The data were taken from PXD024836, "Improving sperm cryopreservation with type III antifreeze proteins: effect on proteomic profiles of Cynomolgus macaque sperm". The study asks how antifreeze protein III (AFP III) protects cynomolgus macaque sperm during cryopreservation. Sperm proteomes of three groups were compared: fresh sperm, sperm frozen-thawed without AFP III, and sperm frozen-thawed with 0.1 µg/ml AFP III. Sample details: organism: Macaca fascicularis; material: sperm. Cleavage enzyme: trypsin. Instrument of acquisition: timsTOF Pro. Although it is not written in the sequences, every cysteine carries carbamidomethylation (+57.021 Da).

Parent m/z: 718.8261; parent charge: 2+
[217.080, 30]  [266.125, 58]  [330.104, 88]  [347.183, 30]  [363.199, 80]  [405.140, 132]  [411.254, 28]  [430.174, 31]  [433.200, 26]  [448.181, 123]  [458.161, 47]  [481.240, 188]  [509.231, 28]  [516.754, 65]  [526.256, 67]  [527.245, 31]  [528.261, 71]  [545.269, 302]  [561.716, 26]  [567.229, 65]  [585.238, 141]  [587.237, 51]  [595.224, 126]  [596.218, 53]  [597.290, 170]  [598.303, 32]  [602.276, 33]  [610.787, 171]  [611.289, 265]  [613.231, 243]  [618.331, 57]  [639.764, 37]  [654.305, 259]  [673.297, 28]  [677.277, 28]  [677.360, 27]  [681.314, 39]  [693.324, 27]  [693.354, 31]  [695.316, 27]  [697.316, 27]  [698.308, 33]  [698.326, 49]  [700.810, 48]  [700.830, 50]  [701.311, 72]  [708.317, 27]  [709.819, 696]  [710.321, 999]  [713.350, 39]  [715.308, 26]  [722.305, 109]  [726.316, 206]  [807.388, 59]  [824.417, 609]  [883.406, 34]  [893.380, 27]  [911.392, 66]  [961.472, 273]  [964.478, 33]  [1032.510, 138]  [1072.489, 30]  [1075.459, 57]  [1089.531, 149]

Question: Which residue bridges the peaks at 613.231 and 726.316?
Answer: The spacing of 113.085 matches leucine or isoleucine (L/I), whose residue mass is 113.084.

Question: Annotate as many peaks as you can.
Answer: y4+ 526.256, y5+ 597.290, y7+ 824.417, y8+ 961.472, y8++ 481.240, y9+ 1032.510, y9++ 516.754, y10+ 1089.531, y10++ 545.269, y11++ 610.787, y12++ 654.305, b2+ 217.080, b4+ 405.140, b6+ 613.231, b7+ 726.316, b9+ 911.392, y4-NH3+ 509.231, y6-H2O+ 693.324, y7-NH3+ 807.388, y11-NH3++ 602.276, b5-H2O+ 458.161, b6-H2O+ 595.224, b9-H2O+ 893.380, a6+ 585.238, precursor-H2O++ 709.819, precursor-H2O++ M+1 710.321

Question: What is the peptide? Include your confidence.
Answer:
  ESMGAHLNAYSTR, probability 99%

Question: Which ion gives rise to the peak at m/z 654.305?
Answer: The signal at m/z 654.305 corresponds to y12++, namely the last 12 residues (SMGAHLNAYSTR), charge 2+.

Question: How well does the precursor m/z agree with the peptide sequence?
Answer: The theoretical value, m/z 718.8330, yields a relative error of -9.6 ppm.

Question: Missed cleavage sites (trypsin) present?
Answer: No missed cleavages.

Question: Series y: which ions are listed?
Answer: y4, y5, y7, y8, y9, y10, y11 and y12.